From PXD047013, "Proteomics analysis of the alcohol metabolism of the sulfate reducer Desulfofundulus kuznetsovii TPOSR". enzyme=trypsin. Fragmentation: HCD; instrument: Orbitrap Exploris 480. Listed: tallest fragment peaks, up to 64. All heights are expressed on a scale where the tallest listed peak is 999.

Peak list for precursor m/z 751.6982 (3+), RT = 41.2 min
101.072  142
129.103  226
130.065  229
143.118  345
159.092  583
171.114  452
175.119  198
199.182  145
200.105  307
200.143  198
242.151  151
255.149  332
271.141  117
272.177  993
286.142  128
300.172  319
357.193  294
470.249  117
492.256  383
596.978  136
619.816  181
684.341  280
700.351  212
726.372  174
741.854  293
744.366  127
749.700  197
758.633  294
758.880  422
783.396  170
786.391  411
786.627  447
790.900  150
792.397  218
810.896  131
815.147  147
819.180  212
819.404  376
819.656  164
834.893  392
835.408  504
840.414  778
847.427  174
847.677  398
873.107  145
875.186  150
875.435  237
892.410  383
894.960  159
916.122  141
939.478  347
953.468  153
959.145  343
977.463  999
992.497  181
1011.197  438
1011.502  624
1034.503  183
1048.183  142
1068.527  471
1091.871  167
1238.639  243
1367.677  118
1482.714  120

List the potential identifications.
WLGLDWDEGIEVGGPHGPYR (0.99)

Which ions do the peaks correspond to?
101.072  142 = unassigned
129.103  226 = unassigned
130.065  229 = unassigned
143.118  345 = internal-LG-CO
159.092  583 = W immonium
171.114  452 = internal-LG
175.119  198 = y1
199.182  145 = unassigned
200.105  307 = unassigned
200.143  198 = unassigned
242.151  151 = unassigned
255.149  332 = unassigned
271.141  117 = unassigned
272.177  993 = a2
286.142  128 = internal-GLD
300.172  319 = b2
357.193  294 = b3
470.249  117 = y9++
492.256  383 = y4
596.978  136 = unassigned
619.816  181 = y12++
684.341  280 = y13++
700.351  212 = unassigned
726.372  174 = y6
741.854  293 = y14++
744.366  127 = unassigned
749.700  197 = unassigned
758.633  294 = unassigned
758.880  422 = unassigned
783.396  170 = y7
786.391  411 = unassigned
786.627  447 = unassigned
790.900  150 = unassigned
792.397  218 = unassigned
810.896  131 = unassigned
815.147  147 = unassigned
819.180  212 = unassigned
819.404  376 = unassigned
819.656  164 = unassigned
834.893  392 = y15++
835.408  504 = unassigned
840.414  778 = y8
847.427  174 = unassigned
847.677  398 = unassigned
873.107  145 = unassigned
875.186  150 = unassigned
875.435  237 = unassigned
892.410  383 = y16++
894.960  159 = unassigned
916.122  141 = unassigned
939.478  347 = y9
953.468  153 = unassigned
959.145  343 = unassigned
977.463  999 = y18++
992.497  181 = unassigned
1011.197  438 = unassigned
1011.502  624 = unassigned
1034.503  183 = unassigned
1048.183  142 = unassigned
1068.527  471 = y10
1091.871  167 = unassigned
1238.639  243 = y12
1367.677  118 = y13
1482.714  120 = y14

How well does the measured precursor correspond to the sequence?
Error in ppm: +3.4 (calculated m/z 751.6956).

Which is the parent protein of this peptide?
Glutamate--tRNA ligase (gltX, A0A1M6G3F8, Desulfofundulus thermosubterraneus), residues 64 to 83.

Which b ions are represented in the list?
b2 and b3.

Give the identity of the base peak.
The peak at m/z 977.463 is assigned to y18++, which represents the last 18 residues (GLDWDEGIEVGGPHGPYR), charge 2+.